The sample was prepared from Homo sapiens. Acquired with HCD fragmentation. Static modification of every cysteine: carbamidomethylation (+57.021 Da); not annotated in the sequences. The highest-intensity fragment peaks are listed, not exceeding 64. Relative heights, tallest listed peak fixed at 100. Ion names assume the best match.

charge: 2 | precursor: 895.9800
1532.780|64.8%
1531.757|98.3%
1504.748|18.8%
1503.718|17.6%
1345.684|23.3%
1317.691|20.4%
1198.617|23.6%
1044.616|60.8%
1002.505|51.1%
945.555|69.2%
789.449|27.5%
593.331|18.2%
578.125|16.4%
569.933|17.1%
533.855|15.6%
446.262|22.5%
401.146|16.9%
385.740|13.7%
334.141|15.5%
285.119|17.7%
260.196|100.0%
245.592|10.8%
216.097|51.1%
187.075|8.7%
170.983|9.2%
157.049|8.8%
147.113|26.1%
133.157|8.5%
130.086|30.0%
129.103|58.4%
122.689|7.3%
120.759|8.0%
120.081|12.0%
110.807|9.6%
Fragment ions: 147.113 -> y1, 260.196 -> y2, 446.262 -> y4, 593.331 -> y5, 789.449 -> y7, 945.555 -> y8, 1044.616 -> y9, 1002.505 -> b8, 1198.617 -> b10, 1345.684 -> b11, 1531.757 -> b13, 129.103 -> y1-H2O, 130.086 -> y1-NH3, 1317.691 -> a11, 334.141 -> int(FGE), 120.081 -> F immonium
Proposed peptide: [Carbamyl]-Q[Deamidated]CLSTLVRPVFGELK 99%
Molecular formula: C79H131N21O24S | Theoretical neutral mass: 1789.9397 Da | Bonds covered: 7 of 14 | Species: Homo sapiens | Measured neutral mass: 1789.945 Da | Order taken from the database: Q1-L6, P9-V10, G12-E13